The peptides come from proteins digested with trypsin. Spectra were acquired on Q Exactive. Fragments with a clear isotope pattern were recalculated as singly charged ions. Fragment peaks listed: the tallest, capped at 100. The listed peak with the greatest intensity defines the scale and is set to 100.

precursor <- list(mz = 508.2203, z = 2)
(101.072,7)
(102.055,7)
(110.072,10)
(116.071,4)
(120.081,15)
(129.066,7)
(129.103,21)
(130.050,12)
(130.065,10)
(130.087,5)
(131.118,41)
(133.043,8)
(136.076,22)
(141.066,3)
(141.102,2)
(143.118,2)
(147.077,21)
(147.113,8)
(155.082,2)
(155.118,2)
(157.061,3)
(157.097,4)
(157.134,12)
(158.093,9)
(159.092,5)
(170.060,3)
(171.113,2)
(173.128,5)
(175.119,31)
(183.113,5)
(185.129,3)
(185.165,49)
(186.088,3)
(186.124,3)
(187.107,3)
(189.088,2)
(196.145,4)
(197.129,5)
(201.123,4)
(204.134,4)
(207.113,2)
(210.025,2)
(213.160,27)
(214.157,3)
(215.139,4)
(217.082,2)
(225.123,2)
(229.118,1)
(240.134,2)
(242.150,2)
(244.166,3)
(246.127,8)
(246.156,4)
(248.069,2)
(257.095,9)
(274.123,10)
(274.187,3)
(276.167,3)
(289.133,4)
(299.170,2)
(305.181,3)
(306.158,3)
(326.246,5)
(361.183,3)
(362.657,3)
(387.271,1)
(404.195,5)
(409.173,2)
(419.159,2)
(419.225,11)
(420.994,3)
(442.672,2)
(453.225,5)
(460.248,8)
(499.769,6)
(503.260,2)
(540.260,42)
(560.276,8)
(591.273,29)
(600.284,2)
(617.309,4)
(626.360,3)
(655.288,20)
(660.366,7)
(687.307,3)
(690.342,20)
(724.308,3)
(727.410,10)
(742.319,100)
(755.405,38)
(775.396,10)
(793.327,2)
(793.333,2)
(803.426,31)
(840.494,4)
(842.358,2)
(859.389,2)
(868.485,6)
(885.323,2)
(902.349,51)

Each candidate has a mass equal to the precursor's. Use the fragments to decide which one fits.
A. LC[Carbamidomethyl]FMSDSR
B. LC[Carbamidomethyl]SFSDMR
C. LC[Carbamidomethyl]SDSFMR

It's C: LC[Carbamidomethyl]SDSFMR. Matched b and y ions stand at 4 for A, 6 for B and 8 for C.

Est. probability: 99%
Explained peaks:
175.119 y1 +R
306.158 y2 +M
453.225 y3 +F
540.260 y4 +S
655.288 y5 +D
742.319 y6 +S
902.349 y7 +C[Carbamidomethyl]
274.123 b2 +LC[Carbamidomethyl]
158.093 y1-NH3
289.133 y2-NH3
724.308 y6-H2O
362.657 y6-H2O++
885.323 y7-NH3
442.672 y7-H2O++
246.127 a2
120.081 imm(F)
133.043 imm(C(cam))